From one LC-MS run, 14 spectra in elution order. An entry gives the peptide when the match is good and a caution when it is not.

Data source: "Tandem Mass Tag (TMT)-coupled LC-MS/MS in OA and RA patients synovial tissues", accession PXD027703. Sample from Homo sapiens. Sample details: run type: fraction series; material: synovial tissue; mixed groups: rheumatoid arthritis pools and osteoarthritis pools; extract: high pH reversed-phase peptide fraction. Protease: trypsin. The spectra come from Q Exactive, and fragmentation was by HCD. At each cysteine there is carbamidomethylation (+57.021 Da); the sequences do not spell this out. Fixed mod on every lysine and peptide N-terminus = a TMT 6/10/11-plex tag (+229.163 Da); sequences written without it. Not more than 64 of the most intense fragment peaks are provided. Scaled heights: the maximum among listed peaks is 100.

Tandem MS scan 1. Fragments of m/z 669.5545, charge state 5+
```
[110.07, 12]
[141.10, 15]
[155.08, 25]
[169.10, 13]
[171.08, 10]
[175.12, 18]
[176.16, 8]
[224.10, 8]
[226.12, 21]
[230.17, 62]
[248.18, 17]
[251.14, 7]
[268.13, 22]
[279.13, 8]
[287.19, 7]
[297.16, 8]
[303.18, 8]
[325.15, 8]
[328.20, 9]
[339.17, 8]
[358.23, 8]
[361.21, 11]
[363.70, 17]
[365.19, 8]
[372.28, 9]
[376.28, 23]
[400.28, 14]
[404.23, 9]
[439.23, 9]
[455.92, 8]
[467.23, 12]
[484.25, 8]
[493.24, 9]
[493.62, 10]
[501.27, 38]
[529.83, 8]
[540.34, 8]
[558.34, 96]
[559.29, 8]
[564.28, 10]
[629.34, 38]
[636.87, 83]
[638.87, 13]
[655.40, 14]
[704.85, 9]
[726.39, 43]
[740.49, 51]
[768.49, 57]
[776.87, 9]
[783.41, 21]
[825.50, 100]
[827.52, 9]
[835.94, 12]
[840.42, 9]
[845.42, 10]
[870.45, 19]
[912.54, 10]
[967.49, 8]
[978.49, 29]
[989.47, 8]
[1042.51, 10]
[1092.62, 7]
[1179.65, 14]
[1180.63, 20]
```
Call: unknown

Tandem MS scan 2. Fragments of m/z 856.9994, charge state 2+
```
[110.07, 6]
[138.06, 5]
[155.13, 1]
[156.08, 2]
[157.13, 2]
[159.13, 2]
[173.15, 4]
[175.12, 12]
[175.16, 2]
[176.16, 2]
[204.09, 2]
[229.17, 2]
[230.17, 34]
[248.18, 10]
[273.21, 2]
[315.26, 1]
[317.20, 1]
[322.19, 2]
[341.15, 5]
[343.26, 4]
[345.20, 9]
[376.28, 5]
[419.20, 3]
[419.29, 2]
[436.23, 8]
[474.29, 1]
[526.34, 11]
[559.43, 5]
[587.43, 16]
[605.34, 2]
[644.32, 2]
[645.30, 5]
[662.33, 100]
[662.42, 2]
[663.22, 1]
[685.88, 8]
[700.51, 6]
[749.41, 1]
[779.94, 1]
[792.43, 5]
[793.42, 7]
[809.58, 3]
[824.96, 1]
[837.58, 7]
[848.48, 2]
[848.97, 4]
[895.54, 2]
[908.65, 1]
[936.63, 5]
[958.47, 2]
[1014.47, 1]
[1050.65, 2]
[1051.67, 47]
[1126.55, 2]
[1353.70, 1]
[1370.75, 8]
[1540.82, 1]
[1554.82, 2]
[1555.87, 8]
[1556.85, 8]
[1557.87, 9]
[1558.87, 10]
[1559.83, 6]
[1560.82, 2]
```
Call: KLHVDPENFR
Chance of being right: 0.99
Share of listed intensity explained: 65%
Backbone bonds with an ion: 8 of 9
Interpreted peaks: 110.07 imm(H), 175.12 y1, 230.17 whole tag, 322.19 y2, 341.15 internal PEN, 419.20 y3-NH3, 436.23 y3, 526.34 b5(2+), 559.43 a1, 587.43 b1, 644.32 y5-H2O, 645.30 y5-NH3, 662.33 y5, 700.51 b2, 809.58 a3, 837.58 b3, 848.48 p-NH3(2+), 908.65 a4, 936.63 b4, 1051.67 b5, 1126.55 y9

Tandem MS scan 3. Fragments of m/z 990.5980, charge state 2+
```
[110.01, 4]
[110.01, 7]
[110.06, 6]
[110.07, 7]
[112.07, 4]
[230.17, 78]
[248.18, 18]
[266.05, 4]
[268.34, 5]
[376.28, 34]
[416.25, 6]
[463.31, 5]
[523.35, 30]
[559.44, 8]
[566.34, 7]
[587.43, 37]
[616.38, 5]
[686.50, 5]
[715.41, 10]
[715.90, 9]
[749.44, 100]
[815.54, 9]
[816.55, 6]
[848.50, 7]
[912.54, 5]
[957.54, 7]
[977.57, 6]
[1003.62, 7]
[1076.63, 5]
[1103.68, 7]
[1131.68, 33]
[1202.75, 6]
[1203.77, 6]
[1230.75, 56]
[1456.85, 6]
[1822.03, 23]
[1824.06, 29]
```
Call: KVESTGAVPEFK as its M+1 isotope
Chance of being right: 0.99
Share of listed intensity explained: 71%
Backbone bonds with an ion: 8 of 11
From protein: Hydroxysteroid dehydrogenase-like protein 2 (HSDL2, Q6YN16)
Interpreted peaks: 230.17 whole tag, 376.28 y1, 523.35 y2, 559.44 a1, 566.34 b7(2+), 587.43 b1, 686.50 b2, 749.44 y4, 815.54 b3, 848.50 y5, 1003.62 b5, 1103.68 a7, 1131.68 b7, 1202.75 a8, 1230.75 b8, 1456.85 b10

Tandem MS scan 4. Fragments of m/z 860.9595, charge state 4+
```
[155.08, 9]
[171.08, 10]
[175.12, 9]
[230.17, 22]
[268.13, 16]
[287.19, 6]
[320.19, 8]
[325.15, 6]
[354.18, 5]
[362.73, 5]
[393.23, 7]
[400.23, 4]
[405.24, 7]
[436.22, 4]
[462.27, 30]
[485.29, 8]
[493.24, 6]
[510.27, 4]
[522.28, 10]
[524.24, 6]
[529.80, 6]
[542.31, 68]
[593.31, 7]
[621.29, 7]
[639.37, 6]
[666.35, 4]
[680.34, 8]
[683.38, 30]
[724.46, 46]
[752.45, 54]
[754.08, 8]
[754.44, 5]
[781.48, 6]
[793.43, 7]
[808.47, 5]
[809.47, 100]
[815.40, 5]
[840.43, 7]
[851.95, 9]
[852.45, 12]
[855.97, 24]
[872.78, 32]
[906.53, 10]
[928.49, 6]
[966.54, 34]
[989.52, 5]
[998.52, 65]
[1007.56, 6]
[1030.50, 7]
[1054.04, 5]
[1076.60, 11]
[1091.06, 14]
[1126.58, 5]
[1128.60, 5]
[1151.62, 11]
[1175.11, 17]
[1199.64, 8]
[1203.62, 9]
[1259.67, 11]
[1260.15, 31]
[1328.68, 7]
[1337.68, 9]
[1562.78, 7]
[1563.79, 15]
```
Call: none found

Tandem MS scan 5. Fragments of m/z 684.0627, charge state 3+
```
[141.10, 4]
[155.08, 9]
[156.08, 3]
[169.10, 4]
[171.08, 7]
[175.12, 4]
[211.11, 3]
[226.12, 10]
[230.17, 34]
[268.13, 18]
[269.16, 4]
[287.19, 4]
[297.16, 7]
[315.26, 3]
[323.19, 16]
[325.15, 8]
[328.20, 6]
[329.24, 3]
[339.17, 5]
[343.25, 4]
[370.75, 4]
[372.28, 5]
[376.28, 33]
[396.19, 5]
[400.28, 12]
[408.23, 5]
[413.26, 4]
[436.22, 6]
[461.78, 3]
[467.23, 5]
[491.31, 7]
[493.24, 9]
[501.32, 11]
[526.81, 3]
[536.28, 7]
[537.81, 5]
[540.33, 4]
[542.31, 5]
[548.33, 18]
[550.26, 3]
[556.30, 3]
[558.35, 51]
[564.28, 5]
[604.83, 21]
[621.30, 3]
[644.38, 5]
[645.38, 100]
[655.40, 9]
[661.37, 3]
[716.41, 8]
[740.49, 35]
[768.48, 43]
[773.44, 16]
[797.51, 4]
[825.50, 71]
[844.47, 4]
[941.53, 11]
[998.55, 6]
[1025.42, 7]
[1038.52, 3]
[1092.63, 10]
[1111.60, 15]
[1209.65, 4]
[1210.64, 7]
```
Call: GLTGPIGPPGPAGANGEK as its M+2 isotope
Chance of being right: 0.85
Runners-up: other [0.15]
Share of listed intensity explained: 44%
Backbone bonds with an ion: 8 of 17
From protein: Collagen alpha-1(II) chain (COL2A1, P02458)
Interpreted peaks: 226.12 internal GPA, 230.17 whole tag, 287.19 b1, 297.16 internal PAGA, 372.28 a2, 376.28 y1, 400.28 b2, 501.32 b3, 540.33 b4-H2O, 558.35 b4, 655.40 b5, 740.49 a6, 768.48 b6, 797.51 a7, 825.50 b7

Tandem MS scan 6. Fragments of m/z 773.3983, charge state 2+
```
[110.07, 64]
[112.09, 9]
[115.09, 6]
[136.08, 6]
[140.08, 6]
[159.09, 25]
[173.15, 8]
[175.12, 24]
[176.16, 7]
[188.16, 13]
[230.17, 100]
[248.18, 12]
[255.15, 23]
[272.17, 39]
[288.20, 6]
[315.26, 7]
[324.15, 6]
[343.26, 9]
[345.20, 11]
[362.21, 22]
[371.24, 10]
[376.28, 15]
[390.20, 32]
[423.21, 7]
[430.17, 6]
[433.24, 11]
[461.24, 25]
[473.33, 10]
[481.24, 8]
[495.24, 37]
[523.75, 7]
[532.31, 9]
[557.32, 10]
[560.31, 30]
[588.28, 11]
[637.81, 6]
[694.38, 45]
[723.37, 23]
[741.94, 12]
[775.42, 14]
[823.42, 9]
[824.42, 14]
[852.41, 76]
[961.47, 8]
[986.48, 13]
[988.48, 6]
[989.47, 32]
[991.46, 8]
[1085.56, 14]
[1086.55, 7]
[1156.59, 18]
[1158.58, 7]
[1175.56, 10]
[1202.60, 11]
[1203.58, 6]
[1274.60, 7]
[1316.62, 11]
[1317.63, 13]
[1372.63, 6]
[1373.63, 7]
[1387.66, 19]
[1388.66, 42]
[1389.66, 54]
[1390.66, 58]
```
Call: CAVYEHWVPR
Chance of being right: 0.99
Share of listed intensity explained: 65%
Backbone bonds with an ion: 9 of 9
From protein: UDP-glucose 6-dehydrogenase (UGDH, O60701)
Interpreted peaks: 110.07 imm(H), 112.09 imm(R-NH3), 136.08 imm(Y), 159.09 imm(W), 175.12 y1, 230.17 whole tag, 255.15 y2-NH3, 272.17 y2, 324.15 internal HW, 362.21 a1, 371.24 y3, 390.20 b1, 423.21 internal HWV, 430.17 internal YEH, 433.24 a2, 461.24 b2, 495.24 b6(2+), 532.31 a3, 557.32 y4, 560.31 b3, 588.28 b7(2+), 637.81 b8(2+), 694.38 y5, 723.37 b4, 823.42 y6, 824.42 a5, 852.41 b5, 986.48 y7, 989.47 b6, 1085.56 y8, 1156.59 y9, 1175.56 b7

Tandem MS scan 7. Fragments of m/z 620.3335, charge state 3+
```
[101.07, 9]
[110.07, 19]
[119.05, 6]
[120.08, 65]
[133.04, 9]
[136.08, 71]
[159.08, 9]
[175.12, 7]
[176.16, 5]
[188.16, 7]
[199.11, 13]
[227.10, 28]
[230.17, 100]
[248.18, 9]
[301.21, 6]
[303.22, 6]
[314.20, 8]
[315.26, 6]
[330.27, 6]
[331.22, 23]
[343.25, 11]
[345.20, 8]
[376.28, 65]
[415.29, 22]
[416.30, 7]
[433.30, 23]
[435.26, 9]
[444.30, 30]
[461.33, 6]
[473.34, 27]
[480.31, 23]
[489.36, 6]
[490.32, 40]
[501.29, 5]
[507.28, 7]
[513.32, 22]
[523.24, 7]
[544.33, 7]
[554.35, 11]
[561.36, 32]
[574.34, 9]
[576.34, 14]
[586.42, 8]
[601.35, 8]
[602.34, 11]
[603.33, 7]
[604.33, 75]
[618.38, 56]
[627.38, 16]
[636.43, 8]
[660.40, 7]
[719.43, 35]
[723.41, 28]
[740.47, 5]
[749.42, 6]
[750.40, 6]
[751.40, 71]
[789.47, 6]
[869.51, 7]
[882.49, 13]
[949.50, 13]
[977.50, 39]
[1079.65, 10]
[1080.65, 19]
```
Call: TICFPEYTGANK
Chance of being right: 0.99
Share of listed intensity explained: 68%
Backbone bonds with an ion: 10 of 11
From protein: Guanine nucleotide-binding protein G(i) subunit alpha-2 (GNAI2, P04899)
Interpreted peaks: 120.08 imm(F), 133.04 imm(C(cam)), 136.08 imm(Y), 159.08 internal TG, 199.11 internal PE-CO, 227.10 internal PE, 230.17 whole tag, 303.22 a1, 331.22 b1, 376.28 y1, 416.30 a2, 444.30 b2, 490.32 y2, 544.33 y3-NH3, 561.36 y3, 576.34 a3, 601.35 y4-NH3, 604.33 b3, 618.38 y4, 719.43 y5, 723.41 a4, 751.40 b4, 882.49 y6, 949.50 a6, 977.50 b6

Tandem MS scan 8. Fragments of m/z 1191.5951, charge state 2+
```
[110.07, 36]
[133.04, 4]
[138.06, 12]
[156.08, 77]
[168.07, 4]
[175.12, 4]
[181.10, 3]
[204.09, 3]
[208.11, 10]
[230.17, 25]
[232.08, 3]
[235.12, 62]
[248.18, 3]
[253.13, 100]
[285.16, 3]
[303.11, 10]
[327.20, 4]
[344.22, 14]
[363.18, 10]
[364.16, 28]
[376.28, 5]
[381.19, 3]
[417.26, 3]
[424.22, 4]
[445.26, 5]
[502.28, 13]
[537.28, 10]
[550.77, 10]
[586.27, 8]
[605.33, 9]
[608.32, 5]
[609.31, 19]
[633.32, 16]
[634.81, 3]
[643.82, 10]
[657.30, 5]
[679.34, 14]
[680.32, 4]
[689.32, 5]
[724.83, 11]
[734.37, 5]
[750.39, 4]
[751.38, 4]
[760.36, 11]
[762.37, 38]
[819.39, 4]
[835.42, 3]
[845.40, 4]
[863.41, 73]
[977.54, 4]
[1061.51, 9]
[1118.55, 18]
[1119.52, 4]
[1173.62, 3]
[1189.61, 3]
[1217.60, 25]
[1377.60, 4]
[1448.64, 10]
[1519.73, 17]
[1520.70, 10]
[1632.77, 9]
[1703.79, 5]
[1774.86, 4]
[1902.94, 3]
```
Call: NTGMETPTGVCAALAAAGVQPH
Chance of being right: 0.99
Share of listed intensity explained: 80%
Backbone bonds with an ion: 18 of 21
From protein: Monocyte differentiation antigen CD14 (CD14, P08571)
Interpreted peaks: 110.07 imm(H), 133.04 imm(C(cam)), 156.08 y1, 230.17 whole tag, 232.08 internal CA, 235.12 y2-H2O, 253.13 y2, 285.16 internal GVQ, 303.11 internal CAA, 327.20 internal AALA, 344.22 b1, 363.18 y3-H2O, 364.16 y3-NH3, 381.19 y3, 417.26 a2, 445.26 b2, 502.28 b3, 537.28 y5, 586.27 internal PTGVCA, 605.33 a4, 608.32 y6, 633.32 b4, 734.37 a5, 750.39 y8, 751.38 y16-H2O(2+), 762.37 b5, 835.42 a6, 845.40 b6-H2O, 863.41 b6, 1061.51 b8, 1118.55 b9, 1189.61 a10, 1217.60 b10, 1448.64 b12, 1519.73 b13, 1632.77 b14, 1774.86 b16, 1902.94 b18

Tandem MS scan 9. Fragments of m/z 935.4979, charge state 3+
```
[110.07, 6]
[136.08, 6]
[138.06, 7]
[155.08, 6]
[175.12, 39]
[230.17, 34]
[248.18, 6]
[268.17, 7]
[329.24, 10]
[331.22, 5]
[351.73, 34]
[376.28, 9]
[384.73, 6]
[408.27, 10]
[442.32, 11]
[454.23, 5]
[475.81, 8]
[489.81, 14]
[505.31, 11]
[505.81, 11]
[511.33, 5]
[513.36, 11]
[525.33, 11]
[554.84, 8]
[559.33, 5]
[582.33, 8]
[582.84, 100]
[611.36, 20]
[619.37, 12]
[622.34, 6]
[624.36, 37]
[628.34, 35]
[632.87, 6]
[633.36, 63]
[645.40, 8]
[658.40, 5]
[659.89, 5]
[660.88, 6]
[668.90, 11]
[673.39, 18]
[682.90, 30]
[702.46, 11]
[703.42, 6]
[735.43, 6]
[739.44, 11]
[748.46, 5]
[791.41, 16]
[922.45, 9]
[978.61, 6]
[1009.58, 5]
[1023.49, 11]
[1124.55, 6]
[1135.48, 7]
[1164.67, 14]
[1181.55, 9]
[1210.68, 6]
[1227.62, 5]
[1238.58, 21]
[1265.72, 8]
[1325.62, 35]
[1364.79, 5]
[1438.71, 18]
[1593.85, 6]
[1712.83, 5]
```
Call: KDLYAN[Deamidated]TVLSGGSTM[Oxidation]YPGIADR
Chance of being right: 0.90
Share of listed intensity explained: 57%
Backbone bonds with an ion: 11 of 21
From protein: Beta-actin-like protein 2 (ACTBL2, Q562R1)
Interpreted peaks: 136.08 imm(Y), 155.08 internal PG, 175.12 y1, 230.17 whole tag, 268.17 internal PGI, 351.73 b2(2+), 408.27 b3(2+), 454.23 internal PGIAD, 489.81 b4(2+), 525.33 b5(2+), 582.84 b6(2+), 624.36 b7-H2O(2+), 628.34 y6, 633.36 b7(2+), 682.90 b8(2+), 702.46 b2, 739.44 b9(2+), 791.41 y7, 978.61 b4, 1164.67 b6, 1265.72 b7, 1364.79 b8

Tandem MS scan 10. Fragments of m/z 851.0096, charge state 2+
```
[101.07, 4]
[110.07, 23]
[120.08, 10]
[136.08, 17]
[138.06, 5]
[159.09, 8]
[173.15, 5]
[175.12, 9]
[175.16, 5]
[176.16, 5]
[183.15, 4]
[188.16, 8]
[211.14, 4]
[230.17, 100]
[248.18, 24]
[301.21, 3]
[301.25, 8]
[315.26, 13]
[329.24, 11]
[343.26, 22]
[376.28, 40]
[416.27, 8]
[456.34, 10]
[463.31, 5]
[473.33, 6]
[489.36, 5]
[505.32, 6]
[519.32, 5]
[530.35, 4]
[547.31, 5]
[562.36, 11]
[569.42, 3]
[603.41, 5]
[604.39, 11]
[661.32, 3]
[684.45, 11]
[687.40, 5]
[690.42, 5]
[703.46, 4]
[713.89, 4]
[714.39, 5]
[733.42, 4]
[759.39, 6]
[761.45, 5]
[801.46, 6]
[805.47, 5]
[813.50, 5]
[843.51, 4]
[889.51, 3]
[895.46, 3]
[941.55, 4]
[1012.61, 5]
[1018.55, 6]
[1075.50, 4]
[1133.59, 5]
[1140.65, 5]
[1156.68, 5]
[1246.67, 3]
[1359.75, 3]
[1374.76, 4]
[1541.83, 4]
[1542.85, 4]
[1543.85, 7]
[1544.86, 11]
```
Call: ITLEDVISHSK as its M+1 isotope
Chance of being right: 0.95
Share of listed intensity explained: 38%
Backbone bonds with an ion: 5 of 10
From protein: Ras GTPase-activating-like protein IQGAP2 (IQGAP2, Q13576)
Interpreted peaks: 110.07 imm(H), 230.17 whole tag, 315.26 a1, 343.26 b1, 376.28 y1, 463.31 y2, 687.40 y4, 801.46 b5

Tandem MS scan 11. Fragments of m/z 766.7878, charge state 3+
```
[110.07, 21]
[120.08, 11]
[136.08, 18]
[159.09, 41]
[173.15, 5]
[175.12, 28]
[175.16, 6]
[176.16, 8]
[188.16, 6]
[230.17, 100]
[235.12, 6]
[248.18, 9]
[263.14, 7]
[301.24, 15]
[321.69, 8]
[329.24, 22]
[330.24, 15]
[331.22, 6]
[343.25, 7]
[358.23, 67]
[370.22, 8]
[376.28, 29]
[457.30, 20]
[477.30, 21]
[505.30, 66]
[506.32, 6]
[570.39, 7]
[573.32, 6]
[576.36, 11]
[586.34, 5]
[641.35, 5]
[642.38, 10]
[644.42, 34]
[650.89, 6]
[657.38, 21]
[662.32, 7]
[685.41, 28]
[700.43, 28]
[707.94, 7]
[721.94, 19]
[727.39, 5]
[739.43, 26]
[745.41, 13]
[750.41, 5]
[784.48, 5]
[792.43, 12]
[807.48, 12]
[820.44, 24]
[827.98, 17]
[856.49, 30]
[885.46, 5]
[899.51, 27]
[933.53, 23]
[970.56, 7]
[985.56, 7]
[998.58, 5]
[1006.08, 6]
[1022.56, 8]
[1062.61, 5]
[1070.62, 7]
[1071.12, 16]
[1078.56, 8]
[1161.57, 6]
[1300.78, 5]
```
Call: VQIDVDVSKPDLTAALR
Chance of being right: 0.99
Share of listed intensity explained: 41%
Backbone bonds with an ion: 12 of 16
From protein: Vimentin (VIM, P08670)
Interpreted peaks: 175.12 y1, 230.17 whole tag, 301.24 a1, 329.24 b1, 457.30 b2, 570.39 b3, 642.38 y10-NH3(2+), 650.89 y10(2+), 657.38 y16(3+), 685.41 b4, 700.43 y11(2+), 721.94 b9(2+), 784.48 b5, 807.48 y13(2+), 827.98 b11(2+), 856.49 y8, 899.51 b6, 970.56 b14(2+), 985.56 y16(2+), 998.58 b7, 1006.08 b15(2+), 1300.78 y10

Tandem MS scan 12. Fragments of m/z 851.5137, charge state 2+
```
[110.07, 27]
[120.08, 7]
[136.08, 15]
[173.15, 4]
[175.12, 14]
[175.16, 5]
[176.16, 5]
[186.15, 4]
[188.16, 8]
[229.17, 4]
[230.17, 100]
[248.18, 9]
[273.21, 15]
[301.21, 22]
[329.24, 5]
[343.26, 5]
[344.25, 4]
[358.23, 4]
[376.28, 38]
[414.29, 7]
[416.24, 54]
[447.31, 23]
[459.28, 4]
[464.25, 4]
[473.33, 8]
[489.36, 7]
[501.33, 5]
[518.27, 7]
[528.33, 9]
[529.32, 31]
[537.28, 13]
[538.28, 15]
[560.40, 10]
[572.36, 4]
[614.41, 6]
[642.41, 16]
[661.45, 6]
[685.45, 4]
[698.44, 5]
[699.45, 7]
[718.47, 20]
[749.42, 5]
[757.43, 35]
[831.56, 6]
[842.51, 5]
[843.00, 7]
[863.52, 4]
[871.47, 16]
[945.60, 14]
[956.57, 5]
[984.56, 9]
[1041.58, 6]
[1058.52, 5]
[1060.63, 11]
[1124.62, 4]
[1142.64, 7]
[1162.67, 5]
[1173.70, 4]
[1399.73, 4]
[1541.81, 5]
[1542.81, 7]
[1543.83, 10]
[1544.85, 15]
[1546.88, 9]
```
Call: ADLIN[Deamidated]NLGTIAK
Chance of being right: 0.99
Share of listed intensity explained: 62%
Backbone bonds with an ion: 11 of 11
Interpreted peaks: 230.17 whole tag, 273.21 a1, 301.21 b1, 376.28 y1, 416.24 b2, 447.31 y2, 501.33 a3, 529.32 b3, 560.40 y3, 642.41 b4, 661.45 y4, 718.47 y5, 757.43 b5, 831.56 y6, 842.51 p-H2O(2+), 843.00 p-NH3(2+), 871.47 b6, 945.60 y7, 956.57 a7, 984.56 b7, 1041.58 b8, 1060.63 y8, 1124.62 b9-H2O, 1142.64 b9, 1173.70 y9

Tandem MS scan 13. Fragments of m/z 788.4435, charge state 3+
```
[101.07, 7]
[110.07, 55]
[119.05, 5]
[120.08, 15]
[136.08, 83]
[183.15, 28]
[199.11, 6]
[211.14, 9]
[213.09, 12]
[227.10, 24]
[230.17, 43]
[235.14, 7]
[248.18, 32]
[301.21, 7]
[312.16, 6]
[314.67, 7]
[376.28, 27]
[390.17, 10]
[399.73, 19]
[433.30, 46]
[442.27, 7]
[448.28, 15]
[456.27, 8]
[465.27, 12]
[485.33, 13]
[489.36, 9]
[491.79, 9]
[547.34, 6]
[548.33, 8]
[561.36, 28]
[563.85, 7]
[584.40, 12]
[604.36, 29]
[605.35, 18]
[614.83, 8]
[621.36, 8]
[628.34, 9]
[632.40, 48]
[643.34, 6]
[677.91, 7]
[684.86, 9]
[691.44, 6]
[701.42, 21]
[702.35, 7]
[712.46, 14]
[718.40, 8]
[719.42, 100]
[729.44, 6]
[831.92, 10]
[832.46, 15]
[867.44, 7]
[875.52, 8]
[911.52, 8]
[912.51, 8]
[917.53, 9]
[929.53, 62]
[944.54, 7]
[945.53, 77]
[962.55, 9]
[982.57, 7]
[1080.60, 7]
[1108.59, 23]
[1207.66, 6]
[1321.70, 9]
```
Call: AFLASPEYVNLPIN[Deamidated]GNGK
Chance of being right: 0.50
Runners-up: AFLASPEYVNLPINGN[Deamidated]GK [0.20]; other [0.30]
These differ only in where the modification sits.
Interpreted peaks (first sequence): 120.08 imm(F), 136.08 imm(Y), 183.15 internal LP-CO, 199.11 internal PE-CO, 211.14 internal LP, 227.10 internal PE, 230.17 whole tag, 301.21 b1, 376.28 y1, 390.17 internal PEY, 433.30 y2, 448.28 b2, 465.27 y7(2+), 547.34 y3, 561.36 b3, 604.36 y4, 632.40 b4, 701.42 b5-H2O, 917.53 a7, 929.53 y7, 945.53 b7, 1080.60 a8, 1108.59 b8, 1207.66 b9, 1321.70 b10

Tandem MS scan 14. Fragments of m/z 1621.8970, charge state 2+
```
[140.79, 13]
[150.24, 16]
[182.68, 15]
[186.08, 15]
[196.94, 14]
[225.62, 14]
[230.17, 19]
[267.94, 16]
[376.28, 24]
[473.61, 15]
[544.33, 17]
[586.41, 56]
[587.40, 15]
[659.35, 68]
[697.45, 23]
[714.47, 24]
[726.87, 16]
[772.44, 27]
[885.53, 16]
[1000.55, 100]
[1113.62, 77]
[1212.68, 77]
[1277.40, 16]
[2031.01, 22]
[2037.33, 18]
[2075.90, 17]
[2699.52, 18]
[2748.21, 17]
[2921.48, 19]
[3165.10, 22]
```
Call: NLSDLIDLVPSLCEDLLSSVDQPLK as its M+1 isotope
Chance of being right: 0.90
Share of listed intensity explained: 64%
Backbone bonds with an ion: 10 of 24
From protein: F-actin-capping protein subunit beta (CAPZB, P47756)
Interpreted peaks: 230.17 whole tag, 376.28 y1, 544.33 b3, 586.41 y3, 659.35 b4, 697.45 y4-NH3, 714.47 y4, 772.44 b5, 885.53 b6, 1000.55 b7, 1113.62 b8, 1212.68 b9